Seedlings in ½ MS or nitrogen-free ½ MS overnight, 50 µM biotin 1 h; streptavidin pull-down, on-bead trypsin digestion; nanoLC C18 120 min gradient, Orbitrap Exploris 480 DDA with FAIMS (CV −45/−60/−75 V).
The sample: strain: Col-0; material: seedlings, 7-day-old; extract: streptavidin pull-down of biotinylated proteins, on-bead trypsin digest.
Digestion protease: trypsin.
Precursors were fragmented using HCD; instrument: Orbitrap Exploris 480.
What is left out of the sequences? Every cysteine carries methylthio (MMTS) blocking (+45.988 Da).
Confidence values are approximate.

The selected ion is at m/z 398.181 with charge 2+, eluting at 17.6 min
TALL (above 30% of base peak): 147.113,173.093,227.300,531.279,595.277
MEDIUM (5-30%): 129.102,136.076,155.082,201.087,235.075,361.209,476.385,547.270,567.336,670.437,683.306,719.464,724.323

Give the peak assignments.
129.102	y1-H2O
147.113	y1
173.093	a2
201.087	b2
235.075	internal SM[Oxidation]
361.209	y3
531.279	y5-CH4SO
595.277	y5
724.323	y6

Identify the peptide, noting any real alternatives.
AESM[Oxidation]VDK (98%)